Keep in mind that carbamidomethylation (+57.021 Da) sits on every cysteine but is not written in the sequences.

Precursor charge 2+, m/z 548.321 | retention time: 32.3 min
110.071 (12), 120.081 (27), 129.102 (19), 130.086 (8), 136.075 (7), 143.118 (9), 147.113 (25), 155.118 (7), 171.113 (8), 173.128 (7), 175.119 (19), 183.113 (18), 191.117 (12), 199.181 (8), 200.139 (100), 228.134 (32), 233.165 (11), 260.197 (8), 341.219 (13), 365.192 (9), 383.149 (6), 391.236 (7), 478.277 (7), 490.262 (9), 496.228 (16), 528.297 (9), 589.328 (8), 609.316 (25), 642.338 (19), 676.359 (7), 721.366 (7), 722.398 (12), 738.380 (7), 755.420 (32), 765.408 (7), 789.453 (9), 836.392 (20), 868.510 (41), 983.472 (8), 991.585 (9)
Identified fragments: 147.113 = y1, 260.197 = y2, 391.236 = y3, 528.297 = y4, 642.338 = y5, 755.420 = y6, 868.510 = y7, 228.134 = b2, 341.219 = b3, 129.102 = y1-H2O, 130.086 = y1-NH3, 200.139 = a2, 365.192 = internal LNH, 383.149 = internal NHM, 478.277 = internal LLNH, 110.071 = imm. H
Peptide matches:
#1 NLLLNHMIK 0.99
Molecular formula: C49H86N14O12S
Bonds covered: 7 of 8
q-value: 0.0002
Protein: Transforming growth factor-beta-induced protein ig-h3 (TGFBI, P55906)
Precursor neutral mass: 1094.627 Da

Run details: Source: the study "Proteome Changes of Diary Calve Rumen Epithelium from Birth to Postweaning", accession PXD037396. organism=Bos taurus. The study follows how the rumen epithelium of dairy calves changes in protein make-up from birth to after weaning. Male Holstein calves were sampled at day 0, 30, 60 and 90 of age, five per age. Their rumen epithelium was profiled by label-free shotgun proteomics. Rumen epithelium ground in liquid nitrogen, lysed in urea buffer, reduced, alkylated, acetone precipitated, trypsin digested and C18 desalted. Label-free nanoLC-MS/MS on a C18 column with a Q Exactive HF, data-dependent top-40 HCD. Proteolysis was carried out with trypsin. Acquisition: HCD on Q Exactive HF.